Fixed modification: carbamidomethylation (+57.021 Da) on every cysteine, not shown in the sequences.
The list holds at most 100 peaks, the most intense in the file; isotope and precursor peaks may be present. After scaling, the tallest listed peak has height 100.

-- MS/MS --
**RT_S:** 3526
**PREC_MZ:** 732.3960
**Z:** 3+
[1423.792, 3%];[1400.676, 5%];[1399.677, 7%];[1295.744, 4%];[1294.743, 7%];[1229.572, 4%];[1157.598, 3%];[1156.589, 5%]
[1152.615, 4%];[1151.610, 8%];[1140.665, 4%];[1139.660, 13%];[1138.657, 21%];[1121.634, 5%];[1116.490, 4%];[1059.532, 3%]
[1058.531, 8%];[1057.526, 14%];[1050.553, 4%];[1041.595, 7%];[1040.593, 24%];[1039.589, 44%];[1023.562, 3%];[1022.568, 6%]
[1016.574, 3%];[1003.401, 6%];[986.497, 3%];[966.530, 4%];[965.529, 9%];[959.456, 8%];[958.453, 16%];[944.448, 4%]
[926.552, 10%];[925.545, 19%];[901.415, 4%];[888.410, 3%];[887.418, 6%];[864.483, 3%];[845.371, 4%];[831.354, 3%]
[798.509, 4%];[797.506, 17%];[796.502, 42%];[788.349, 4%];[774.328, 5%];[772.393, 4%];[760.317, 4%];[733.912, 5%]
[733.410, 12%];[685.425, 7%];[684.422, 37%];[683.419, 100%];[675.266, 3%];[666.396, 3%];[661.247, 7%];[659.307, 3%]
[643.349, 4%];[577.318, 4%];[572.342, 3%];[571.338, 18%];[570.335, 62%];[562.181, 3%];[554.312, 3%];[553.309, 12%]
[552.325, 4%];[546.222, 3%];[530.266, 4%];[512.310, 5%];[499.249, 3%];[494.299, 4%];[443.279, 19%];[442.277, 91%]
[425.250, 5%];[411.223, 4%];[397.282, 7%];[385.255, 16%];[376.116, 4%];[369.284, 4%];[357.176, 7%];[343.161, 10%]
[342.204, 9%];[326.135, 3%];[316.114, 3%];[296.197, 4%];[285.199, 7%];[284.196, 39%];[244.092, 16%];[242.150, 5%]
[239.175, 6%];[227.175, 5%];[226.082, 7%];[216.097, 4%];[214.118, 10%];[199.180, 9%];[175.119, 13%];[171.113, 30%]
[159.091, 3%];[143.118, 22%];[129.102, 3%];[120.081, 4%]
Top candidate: AVLIDMEEGVVNEILQGPLR 99%
PTMs: none
Chemical formula: C96H163N25O31S
Theoretical neutral mass: 2194.1668 Da
Explained intensity: 84%
From protein: Tubulin epsilon chain (TUBE1, Q9UJT0)
Residues: 71-90
Species: Homo sapiens
Neutral mass: 2194.166 Da
Order taken from the database: A1-V2, P18-L19
Fragment annotation: 683.419 y6 | 442.277 y4 | 570.335 y5 | 1039.589 y9 | 796.502 y7 | 284.196 b3 | 684.422 y6 13C | 171.113 b2 | 1040.593 y9 13C | 143.118 a2 | 1138.657 y10 | 443.279 y4 13C | 925.545 y8 | 571.338 y5 13C | 797.506 y7 13C | 244.092 internal NE | 385.255 y3 | 958.453 b9 | 1057.526 b10 | 1139.660 y10 13C | 175.119 y1 | 553.309 y5-17 | 343.161 internal VNE | 926.552 y8 13C | 214.118 internal VN | 199.180 internal LI-28 | 342.204 internal LID | 1058.531 b10 13C | 959.456 b9 13C | 1041.595 y9 13C2 | 685.425 y6 13C2 | 357.176 internal NEI | 1399.677 b13 | 226.082 internal NE-18 | 397.282 b4 | 285.199 b3 13C | 1294.743 y12 | 1022.568 y9-17 | 1400.676 b13 13C | 227.175 internal LI | 512.310 b5 | 425.250 y4-17 | 1156.589 b11 | 242.150 internal LQ | 1121.634 y10-17 | 494.299 b5-18 | 1295.744 y12 13C | 643.349 b6 | 772.393 b7 | 1140.665 y10 13C2 | 369.284 a4 | 216.097 internal NE-28 | 798.509 y7 13C2 | 376.116 internal DME | 1023.562 y9-17 13C | 1059.532 b10 13C2 | 1423.792 y13 | 554.312 y5-17 13C | 572.342 y5 13C2 | 1157.598 b11 13C | 316.114 internal EEG | 666.396 y6-17

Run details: The origin of the sample is Homo sapiens. The enzyme used for digestion was trypsin. Acquired with HCD fragmentation.